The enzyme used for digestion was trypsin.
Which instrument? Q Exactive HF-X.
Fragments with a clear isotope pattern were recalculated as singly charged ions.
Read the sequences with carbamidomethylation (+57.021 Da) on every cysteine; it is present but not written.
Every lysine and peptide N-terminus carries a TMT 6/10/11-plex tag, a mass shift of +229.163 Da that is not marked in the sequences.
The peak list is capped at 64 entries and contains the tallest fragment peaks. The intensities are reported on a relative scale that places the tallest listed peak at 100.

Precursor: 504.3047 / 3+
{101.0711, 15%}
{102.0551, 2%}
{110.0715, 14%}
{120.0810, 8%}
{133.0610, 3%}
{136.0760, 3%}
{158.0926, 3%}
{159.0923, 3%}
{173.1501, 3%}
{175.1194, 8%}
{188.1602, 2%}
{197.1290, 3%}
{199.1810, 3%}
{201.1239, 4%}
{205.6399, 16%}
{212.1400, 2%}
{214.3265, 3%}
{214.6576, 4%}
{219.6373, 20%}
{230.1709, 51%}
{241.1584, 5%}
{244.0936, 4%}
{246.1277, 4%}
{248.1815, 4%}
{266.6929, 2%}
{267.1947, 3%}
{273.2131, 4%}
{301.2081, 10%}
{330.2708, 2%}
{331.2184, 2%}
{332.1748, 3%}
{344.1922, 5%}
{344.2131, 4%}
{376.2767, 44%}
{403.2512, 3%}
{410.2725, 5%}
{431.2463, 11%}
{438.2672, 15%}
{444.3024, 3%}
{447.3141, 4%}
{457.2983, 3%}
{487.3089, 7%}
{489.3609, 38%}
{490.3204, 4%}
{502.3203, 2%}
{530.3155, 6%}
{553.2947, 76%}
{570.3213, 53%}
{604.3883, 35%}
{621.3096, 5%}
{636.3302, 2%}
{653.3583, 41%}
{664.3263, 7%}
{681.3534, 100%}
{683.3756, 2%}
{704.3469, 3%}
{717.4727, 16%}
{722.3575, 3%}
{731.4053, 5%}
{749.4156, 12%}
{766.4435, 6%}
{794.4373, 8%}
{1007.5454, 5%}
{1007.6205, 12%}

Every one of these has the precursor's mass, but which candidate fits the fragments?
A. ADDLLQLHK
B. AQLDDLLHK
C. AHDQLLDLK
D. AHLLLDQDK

(C)
b and y ions with a match: 2 for A, 2 for B, 10 for C and 4 for D.

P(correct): 99%
Fragment annotation:
m/z 101.0711: immonium Q
m/z 110.0715: immonium H
m/z 219.6373: b2++
m/z 230.1709: intact tag
m/z 244.0936: internal DQ
m/z 273.2131: a1
m/z 301.2081: b1
m/z 332.1748: b4-H2O++
m/z 376.2767: y1
m/z 410.2725: a2
m/z 438.2672: b2
m/z 489.3609: y2
m/z 553.2947: b3
m/z 604.3883: y3
m/z 653.3583: a4
m/z 664.3263: b4-NH3
m/z 681.3534: b4
m/z 717.4727: y4
m/z 766.4435: a5
m/z 794.4373: b5